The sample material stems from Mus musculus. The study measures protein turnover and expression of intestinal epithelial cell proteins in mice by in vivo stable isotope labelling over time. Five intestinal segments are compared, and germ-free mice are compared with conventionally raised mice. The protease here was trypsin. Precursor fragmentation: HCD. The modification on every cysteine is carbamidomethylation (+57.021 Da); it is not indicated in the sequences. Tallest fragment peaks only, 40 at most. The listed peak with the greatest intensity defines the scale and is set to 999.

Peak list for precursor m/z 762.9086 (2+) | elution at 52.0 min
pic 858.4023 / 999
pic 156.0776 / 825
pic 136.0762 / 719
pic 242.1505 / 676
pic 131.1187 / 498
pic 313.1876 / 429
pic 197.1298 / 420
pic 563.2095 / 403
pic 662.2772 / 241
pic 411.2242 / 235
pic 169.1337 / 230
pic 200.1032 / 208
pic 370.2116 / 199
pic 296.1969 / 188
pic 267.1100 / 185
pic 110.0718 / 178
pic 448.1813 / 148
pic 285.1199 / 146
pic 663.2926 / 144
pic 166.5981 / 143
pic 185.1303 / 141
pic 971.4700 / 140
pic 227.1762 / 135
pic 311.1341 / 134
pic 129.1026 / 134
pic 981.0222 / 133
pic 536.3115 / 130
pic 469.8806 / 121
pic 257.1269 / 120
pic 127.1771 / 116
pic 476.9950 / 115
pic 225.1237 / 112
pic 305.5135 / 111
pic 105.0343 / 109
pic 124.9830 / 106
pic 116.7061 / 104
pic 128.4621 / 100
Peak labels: 110.0718 is imm(H), 136.0762 is imm(Y), 156.0776 is y1, 169.1337 is internal-PV-CO, 185.1303 is internal-AL, 197.1298 is internal-PV, 200.1032 is internal-QA, 225.1237 is b2-NH3, 227.1762 is internal-LL, 242.1505 is b2, 257.1269 is internal-QQ, 267.1100 is y2-H2O, 285.1199 is y2, 296.1969 is internal-PVV, 313.1876 is internal-QAL, 370.2116 is b3, 411.2242 is internal-PVVD, 448.1813 is y3, 536.3115 is b5-H2O, 563.2095 is y4, 662.2772 is y5, 858.4023 is y7, 971.4700 is y8
Candidate: LQQALLPVVDYEH - 0.99
Modifications: none
Elemental formula: C70H109N17O21
Calculated mass: 1523.7984 Da
Matched intensity: 78%
Backbone bonds with an ion: 9 of 12
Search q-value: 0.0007
Observed mass: 1523.803 Da
Peptide ends: one end was not made by the enzyme